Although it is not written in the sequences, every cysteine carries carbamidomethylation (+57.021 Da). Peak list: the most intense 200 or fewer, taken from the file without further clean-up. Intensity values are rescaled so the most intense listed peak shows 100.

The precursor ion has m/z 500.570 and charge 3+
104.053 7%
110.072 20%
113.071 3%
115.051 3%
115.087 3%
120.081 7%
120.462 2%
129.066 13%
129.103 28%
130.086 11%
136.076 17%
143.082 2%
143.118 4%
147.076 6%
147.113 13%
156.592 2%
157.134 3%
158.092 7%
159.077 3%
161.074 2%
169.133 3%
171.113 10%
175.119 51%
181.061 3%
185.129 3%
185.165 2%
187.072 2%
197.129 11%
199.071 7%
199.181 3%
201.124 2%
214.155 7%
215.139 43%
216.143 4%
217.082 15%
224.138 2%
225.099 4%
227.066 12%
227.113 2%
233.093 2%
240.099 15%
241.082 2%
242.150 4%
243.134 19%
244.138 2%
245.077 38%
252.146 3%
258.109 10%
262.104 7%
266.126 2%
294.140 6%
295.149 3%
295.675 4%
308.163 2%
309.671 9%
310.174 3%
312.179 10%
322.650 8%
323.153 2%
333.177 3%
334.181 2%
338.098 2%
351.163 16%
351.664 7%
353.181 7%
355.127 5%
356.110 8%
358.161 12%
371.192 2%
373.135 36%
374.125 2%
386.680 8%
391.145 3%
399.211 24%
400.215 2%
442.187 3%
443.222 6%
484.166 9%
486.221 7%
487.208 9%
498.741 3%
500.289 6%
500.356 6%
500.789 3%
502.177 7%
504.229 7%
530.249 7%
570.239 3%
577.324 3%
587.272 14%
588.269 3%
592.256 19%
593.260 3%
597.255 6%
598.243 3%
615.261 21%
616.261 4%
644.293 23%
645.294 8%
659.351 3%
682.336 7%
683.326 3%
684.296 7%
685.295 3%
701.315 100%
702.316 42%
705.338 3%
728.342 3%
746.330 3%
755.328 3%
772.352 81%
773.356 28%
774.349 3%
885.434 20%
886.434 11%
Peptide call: IEDEQLAGGGMSHR
Probability correct: 99%
Share of listed intensity explained: 75% | Bond coverage: 12 of 13 | Protein's organism: Phaeocystis antarctica | Neutral mass: 1498.688 Da
Peak labels:
immonium M	104.053
immonium H	110.072
internal-GG	115.051
internal-AG	129.066
y2^2+	156.592
internal-LA-28	157.134
y1-17	158.092
y1	175.119
internal-LA	185.129
internal-QL-28	214.155
a2	215.139
a2 isotope	216.143
internal-ED-28	217.082
internal-SH	225.099
internal-ED-18	227.066
internal-EQ-18	240.099
internal-QL	242.150
b2	243.134
b2 isotope	244.138
internal-ED	245.077
internal-EQ	258.109
y5^2+	294.140
y2-17	295.149
y2	312.179
y6^2+	322.650
y6^2+ isotope	323.153
y7^2+	351.163
y7^2+ isotope	351.664
internal-EQL-18	353.181
internal-DEQ-18	355.127
b3	358.161
internal-EQL	371.192
internal-DEQ	373.135
y8^2+	386.680
y3	399.211
y3 isotope	400.215
y9^2+	443.222
internal-DEQL	486.221
b4	487.208
y10-17^2+	498.741
internal-EDEQ	502.177
y4	530.249
y5-17	570.239
y5	587.272
b5-18	597.255
b5-17	598.243
b5	615.261
b5 isotope	616.261
y6	644.293
y6 isotope	645.294
y7-17	684.296
y7-17 isotope	685.295
y7	701.315
y7 isotope	702.316
b6	728.342
y8-17	755.328
y8	772.352
y8 isotope	773.356
y9	885.434
y9 isotope	886.434

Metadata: Sampled organism(s): Phaeocystis antarctica. The digest was prepared with trypsin. Which instrument? Q Exactive.